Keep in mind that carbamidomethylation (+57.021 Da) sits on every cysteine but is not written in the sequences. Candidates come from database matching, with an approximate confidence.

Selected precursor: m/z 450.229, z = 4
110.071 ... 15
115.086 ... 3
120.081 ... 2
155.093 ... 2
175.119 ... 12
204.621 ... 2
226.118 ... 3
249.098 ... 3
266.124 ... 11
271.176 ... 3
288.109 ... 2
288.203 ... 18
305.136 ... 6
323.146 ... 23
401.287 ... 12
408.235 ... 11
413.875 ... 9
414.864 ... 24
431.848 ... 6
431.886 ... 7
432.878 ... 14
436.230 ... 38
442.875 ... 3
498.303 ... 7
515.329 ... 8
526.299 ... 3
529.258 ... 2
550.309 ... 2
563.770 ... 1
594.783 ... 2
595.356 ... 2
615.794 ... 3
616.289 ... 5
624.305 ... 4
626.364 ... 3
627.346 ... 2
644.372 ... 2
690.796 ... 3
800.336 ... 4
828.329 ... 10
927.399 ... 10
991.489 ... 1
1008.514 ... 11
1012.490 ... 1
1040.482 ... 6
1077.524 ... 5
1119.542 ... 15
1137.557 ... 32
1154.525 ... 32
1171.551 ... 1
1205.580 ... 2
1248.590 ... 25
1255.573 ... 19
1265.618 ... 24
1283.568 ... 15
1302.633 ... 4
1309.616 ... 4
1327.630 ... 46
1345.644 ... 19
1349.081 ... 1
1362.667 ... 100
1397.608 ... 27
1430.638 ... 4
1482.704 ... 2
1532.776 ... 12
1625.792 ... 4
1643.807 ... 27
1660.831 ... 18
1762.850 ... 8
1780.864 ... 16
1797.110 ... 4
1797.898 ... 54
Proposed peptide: HQGLPQEVLNENLLR plus a calcium ion in place of two protons (+37.947 Da), site not determined
Confidence: highly likely
Lower-ranked matches: none
Source protein: Alpha-S1-casein (CSN1S1, P02662); Protein positions: 23-37; Organism: Bos taurus
Assigned peaks: y11 1362.667, precursor 1797.898, b4 436.230, b10 1154.525, y9 1137.557, b12 1397.608, y14-NH3 1643.807, y10-NH3 1248.590, y10 1265.618, b3 323.146, a11 1255.573, y11-NH3 1345.644, y14 1660.831, y2 288.203, H immonium 110.071, b11 1283.568, y9-H2O 1119.542, y1 175.119, y3 401.287, y13 1532.776, b2 266.124, a4 408.235, b8 927.399, b7 828.329, y4 515.329, y4-NH3 498.303, b9 1040.482, b3-H2O 305.136, y10-H2O^2 624.305, a7 800.336, b12-NH3^2 690.796, y2-NH3 271.176, int(PQ) 226.118, b2-NH3 249.098, y5-H2O 626.364, y5-NH3 627.346, y5 644.372, a9 1012.490

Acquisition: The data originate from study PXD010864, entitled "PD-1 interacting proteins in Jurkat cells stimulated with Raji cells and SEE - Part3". Source species: Homo sapiens. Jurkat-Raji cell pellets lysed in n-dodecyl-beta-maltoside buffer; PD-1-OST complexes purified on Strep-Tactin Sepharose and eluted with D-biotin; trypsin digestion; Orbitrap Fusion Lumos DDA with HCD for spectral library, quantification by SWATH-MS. Conditions of this sample: strain: Jurkat T cells with Raji B cells; material: cell lysate; extract: Strep-Tactin affinity purification of PD-1 complexes. Cleavage enzyme: trypsin. Which instrument? Orbitrap Fusion Lumos. Fragment m/z values are singly charged equivalents where a charge could be assigned, and as recorded otherwise.